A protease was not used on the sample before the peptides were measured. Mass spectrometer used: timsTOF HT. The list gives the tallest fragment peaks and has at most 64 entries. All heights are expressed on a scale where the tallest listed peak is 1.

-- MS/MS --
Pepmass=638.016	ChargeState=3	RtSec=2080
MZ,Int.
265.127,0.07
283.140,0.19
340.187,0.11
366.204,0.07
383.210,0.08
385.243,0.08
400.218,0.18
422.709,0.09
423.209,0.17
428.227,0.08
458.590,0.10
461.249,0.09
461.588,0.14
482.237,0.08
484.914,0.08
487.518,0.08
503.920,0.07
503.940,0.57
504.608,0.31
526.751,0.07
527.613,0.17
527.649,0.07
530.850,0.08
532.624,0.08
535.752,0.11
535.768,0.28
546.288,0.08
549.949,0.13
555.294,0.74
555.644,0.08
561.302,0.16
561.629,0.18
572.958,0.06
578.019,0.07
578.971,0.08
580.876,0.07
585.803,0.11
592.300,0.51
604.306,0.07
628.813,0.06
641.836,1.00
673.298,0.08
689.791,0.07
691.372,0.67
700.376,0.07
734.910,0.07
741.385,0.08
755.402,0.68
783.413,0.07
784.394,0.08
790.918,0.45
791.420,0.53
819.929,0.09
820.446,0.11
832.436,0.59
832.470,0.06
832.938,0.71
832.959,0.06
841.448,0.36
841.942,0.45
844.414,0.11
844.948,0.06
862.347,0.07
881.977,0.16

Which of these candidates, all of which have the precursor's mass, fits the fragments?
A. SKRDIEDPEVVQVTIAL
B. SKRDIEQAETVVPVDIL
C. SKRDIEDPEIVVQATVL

C, that is, SKRDIEDPEIVVQATVL. Count the b and y ions that match: 3 for A, 0 for B and 9 for C.

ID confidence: high, 99%
Assigned peaks: internal PEI (340.187), y(4)-H2O+ (385.243), internal VQAT (400.218), b(7)++ (422.709), b(9)-H2O++ (526.751), b(9)++ (535.752), b(10)++ (592.300), b(11)++ (641.836), b(12)++ (691.372), b(13)++ (755.402), b(14)++ (790.918), b(14)++ M+1 (791.420), b(15)-H2O++ (832.436), b(15)-NH3++ (832.938), b(15)++ (841.448), b(15)++ M+1 (841.942), b(7)+ (844.414), b(16)-H2O++ (881.977)